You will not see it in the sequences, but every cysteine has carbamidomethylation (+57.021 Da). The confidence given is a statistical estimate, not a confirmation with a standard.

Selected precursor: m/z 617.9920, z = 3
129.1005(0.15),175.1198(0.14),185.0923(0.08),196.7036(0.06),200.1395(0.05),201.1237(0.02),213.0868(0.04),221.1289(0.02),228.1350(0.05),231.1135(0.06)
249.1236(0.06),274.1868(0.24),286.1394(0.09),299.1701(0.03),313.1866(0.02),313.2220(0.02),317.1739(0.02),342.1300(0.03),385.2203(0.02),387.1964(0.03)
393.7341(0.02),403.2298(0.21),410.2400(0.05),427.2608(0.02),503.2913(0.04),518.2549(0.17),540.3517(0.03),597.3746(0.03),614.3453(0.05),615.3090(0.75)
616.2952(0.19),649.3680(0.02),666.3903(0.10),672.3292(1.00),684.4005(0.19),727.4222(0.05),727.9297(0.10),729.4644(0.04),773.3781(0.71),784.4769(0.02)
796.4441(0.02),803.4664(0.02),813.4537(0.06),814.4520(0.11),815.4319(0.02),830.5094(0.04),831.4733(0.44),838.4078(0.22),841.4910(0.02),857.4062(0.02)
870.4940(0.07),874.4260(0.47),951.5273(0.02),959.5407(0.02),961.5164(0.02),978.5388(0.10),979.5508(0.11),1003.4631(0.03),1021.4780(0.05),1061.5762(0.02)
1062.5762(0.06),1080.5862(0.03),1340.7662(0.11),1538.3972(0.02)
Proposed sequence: KALNLGSFFTTGPDEVR (very strong, 99%)
Formula: C83H130N22O26; Monoisotopic mass: 1850.9527 Da; Backbone bonds with an ion: 15 of 16; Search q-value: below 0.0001; Source protein: Obg-like ATPase 1 (SMACR_04940, A0A8S8ZFH1); Position in protein: 510-526; Organism: Sordaria macrospora
Peak identities:
y1 175.1198
y2 274.1868
y3 403.2298
y4 518.2549
y5 615.3090
y6 672.3292
y7 773.3781
y7²⁺ 387.1964
y8 874.4260
y9 1021.4780
b2 200.1395
b3 313.2220
b4 427.2608
b5 540.3517
b6 597.3746
b7 684.4005
b8 831.4733
b9 978.5388
y3-H2O 385.2203
y8-NH3 857.4062
b4-NH3 410.2400
b7-H2O 666.3903
b8-H2O 813.4537
b8-NH3 814.4520
b9-NH3 961.5164
b10-H2O 1061.5762
b10-NH3 1062.5762
int. PD-CO 185.0923
int. PD 213.0868
int. FT-CO 221.1289
int. LN 228.1350
int. FT-H2O 231.1135
int. FT 249.1236
int. ALN 299.1701
int. PDE 342.1300
b9 isotope 979.5508

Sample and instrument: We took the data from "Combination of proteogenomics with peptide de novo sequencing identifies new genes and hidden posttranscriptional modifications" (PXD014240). Species of origin: Sordaria macrospora. Sample details: strain: R19027 (wild type); genotype: wild type; genome: PRJNA391581; material: mycelium; time: 7 days; medium: BMM liquid medium; method: trypsin digestion, pH 8. Proteolysis: trypsin.